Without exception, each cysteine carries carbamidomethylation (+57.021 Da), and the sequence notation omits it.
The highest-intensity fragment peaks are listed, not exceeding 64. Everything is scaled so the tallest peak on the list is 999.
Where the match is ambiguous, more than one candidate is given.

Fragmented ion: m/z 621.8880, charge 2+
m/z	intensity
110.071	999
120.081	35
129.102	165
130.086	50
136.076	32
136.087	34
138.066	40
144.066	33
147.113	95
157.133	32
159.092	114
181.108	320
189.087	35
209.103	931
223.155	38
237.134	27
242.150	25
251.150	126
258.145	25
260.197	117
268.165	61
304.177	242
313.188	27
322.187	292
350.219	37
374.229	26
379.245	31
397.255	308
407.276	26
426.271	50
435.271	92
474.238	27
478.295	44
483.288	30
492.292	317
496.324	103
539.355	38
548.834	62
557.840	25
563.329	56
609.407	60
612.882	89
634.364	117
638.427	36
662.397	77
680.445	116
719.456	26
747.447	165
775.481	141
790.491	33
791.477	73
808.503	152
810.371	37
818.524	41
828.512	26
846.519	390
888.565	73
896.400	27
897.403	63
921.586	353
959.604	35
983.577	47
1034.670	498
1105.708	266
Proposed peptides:
- HAIIQALVHLK [99%]
Mods: none
Formula: C58H99N17O13
Calculated mass: 1241.7608 Da
Mass error: +0.5 ppm
Matched intensity: 86%
Bond coverage: 10 of 10
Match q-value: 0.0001
Protein: Bone morphogenetic protein 10 (BMP10, O95393)
Position in protein: 369-379
Order not shown by the fragments: none
Ion assignments:
- 147.113: y1
- 260.197: y2
- 397.255: y3
- 496.324: y4
- 609.407: y5
- 680.445: y6
- 808.503: y7
- 921.586: y8
- 1034.670: y9
- 1105.708: y10
- 209.103: b2
- 322.187: b3
- 435.271: b4
- 563.329: b5
- 634.364: b6
- 747.447: b7
- 374.229: b7(2+)
- 846.519: b8
- 983.577: b9
- 492.292: b9(2+)
- 548.834: b10(2+)
- 129.102: y1-H2O
- 130.086: y1-NH3
- 379.245: y3-H2O
- 791.477: y7-NH3
- 304.177: b3-H2O
- 828.512: b8-H2O
- 483.288: b9-H2O(2+)
- 181.108: a2
- 407.276: a4
- 719.456: a7
- 818.524: a8
- 612.882: prec-H2O(2+)
- 223.155: int(HL-CO)
- 237.134: int(VH)
- 242.150: int(IQ)
- 251.150: int(HL)
- 313.188: int(IQA)
- 350.219: int(LVH)
- 426.271: int(AIIQ)
- 110.071: H immonium

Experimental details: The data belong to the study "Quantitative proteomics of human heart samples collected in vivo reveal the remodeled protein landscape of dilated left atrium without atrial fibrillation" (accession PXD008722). Species: Homo sapiens. Experimental condition: material: right atrium biopsy; clinical group: mitral valve regurgitation; fraction: 6. Digestion protease: trypsin. Instrument = Q Exactive; fragmentation = HCD.